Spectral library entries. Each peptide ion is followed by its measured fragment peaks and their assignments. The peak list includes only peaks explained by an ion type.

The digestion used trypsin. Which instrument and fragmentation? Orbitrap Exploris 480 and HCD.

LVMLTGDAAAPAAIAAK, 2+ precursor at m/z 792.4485
104.054 (9) = imm M
129.103 (15) = y1-H2O
185.165 (23) = a2
187.145 (100) = internal-LT-CO
213.161 (49) = b2
215.140 (58) = internal-LT
217.138 (12) = internal-ML-CO
245.134 (8) = internal-ML
289.190 (8) = y3
344.202 (33) = b3
495.297 (7) = internal-PAAIAA
641.403 (45) = y7
712.439 (24) = y8
783.479 (26) = y9
854.512 (19) = y10
969.545 (9) = y11
1026.566 (47) = y12
1127.608 (50) = y13
1240.697 (14) = y14
1371.741 (8) = y15
Conf.: 0.99